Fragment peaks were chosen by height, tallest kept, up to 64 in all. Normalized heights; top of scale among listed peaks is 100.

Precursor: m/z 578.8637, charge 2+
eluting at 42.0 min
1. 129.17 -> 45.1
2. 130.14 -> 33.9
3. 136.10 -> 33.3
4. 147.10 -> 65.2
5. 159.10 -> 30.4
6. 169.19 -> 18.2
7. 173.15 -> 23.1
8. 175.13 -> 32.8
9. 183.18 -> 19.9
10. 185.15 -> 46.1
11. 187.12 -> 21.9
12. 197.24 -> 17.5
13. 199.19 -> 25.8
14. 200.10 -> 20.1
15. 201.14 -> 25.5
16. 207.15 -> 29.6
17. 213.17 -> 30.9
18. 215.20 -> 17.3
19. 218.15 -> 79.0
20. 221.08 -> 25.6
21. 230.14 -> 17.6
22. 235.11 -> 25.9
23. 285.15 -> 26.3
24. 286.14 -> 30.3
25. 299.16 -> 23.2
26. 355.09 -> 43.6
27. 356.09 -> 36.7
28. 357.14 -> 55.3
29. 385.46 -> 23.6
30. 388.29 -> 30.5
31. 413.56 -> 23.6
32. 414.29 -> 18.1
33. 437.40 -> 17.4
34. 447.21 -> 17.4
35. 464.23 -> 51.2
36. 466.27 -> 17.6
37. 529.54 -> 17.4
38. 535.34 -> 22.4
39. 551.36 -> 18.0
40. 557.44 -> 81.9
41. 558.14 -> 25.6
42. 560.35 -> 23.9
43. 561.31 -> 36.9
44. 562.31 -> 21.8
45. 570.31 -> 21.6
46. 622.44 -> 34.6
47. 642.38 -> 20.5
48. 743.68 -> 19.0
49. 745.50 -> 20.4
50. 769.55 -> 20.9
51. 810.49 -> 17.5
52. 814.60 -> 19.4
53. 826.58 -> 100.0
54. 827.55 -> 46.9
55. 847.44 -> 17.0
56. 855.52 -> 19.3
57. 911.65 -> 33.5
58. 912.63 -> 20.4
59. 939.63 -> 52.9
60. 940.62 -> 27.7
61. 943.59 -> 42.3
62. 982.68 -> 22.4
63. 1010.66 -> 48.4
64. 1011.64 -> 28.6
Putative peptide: [+43.0058]-VRLPLFGLAK
Certainty: low
Not ruled out: none in contention
Observed mass: 1155.713 Da
Fragment matches: y1 147.10 | y2 218.15 | y4 388.29 | y5 535.34 | y7 745.50 | b2 299.16 | b5 622.44 | b6 769.55 | b6(2+) 385.46 | b7 826.58 | b8 939.63 | b9 1010.66 | y1-18 129.17 | y2-17 201.14 | a9 982.68 | b7 iso1 827.55 | b8 iso1 940.62 | b9 iso1 1011.64

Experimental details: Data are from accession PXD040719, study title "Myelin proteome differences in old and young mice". Biological source: Mus musculus. Sample conditions: strain: C57BL/6J; material: sciatic nerve myelin fraction (pooled nerves); extract: myelin isolated by sucrose gradient ultracentrifugation. Digestion of the proteins employed trypsin. Mass spectrometer: Orbitrap Fusion Lumos. Fragmentation method: HCD. Low-resolution MS/MS; allow 0.5 m/z on fragment masses.